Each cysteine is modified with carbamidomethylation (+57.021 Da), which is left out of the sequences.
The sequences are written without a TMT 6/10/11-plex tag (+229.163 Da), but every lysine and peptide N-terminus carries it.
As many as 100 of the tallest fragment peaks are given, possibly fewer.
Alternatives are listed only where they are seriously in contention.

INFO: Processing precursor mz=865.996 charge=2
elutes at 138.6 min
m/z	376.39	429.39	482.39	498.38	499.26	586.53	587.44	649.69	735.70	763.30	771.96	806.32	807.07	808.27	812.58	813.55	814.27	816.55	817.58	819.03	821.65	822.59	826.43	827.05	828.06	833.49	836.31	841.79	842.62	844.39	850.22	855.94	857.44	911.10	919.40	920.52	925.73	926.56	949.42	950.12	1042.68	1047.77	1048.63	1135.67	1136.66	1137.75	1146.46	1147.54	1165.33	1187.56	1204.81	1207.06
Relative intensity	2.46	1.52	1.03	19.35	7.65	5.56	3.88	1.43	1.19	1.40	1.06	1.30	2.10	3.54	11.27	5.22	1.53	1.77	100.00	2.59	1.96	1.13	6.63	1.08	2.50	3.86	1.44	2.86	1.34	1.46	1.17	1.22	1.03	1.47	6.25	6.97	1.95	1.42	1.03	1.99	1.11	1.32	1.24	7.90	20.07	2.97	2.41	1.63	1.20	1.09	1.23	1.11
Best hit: AQS[+79.9663]PLLPEPLK
Reliability: 0.99
Close rivals: n/a
PTMs: phosphorylation on S3; Calculated monoisotopic mass: 1729.9785 Da; Intensity explained: 24%; Cleavages seen: 4 of 10; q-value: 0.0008; Species: Mus musculus; Observed mass: 1729.977 Da; Order not fixed by the main ion series: A1-S3, P4-L6, P7-E8, P9-L10
What each peak is:
y_1: 376.39
b_3-H3PO4: 498.38
b_3-H3PO4 isotope: 499.26
y_3: 586.53
y_5: 812.58
y_5 isotope: 813.55
b_6-H3PO4: 821.65
b_6-H3PO4 isotope: 822.59
b_8-H3PO4: 1047.77
y_8: 1135.67
y_9-H3PO4: 1204.81

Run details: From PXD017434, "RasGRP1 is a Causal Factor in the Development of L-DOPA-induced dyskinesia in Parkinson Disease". Taxonomy: Mus musculus. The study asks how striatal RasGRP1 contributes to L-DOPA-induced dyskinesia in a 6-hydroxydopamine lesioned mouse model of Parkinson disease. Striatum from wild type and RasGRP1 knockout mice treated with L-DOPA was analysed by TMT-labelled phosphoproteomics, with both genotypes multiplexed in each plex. Digestion: trypsin. Spectra were recorded on Orbitrap Fusion using CID fragmentation. Fragments were measured at unit resolution, so match them within 0.5 m/z.